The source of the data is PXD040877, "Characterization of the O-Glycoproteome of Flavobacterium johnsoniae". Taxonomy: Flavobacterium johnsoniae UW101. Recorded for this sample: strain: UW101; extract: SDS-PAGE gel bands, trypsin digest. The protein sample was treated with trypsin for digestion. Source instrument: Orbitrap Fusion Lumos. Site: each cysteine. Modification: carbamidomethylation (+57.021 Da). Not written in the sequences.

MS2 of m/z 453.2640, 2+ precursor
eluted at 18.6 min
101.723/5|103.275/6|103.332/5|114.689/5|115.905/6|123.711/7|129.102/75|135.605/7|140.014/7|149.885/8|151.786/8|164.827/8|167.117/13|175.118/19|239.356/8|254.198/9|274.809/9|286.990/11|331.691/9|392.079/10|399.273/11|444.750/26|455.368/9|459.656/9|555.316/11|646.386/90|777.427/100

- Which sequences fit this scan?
  #1 KMTEKLR (95%)

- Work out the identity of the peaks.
  777.427 -> y6 | 646.386 -> y5 | 444.750 -> precursor-NH3²⁺ | 175.118 -> y1 | 399.273 -> y3-NH3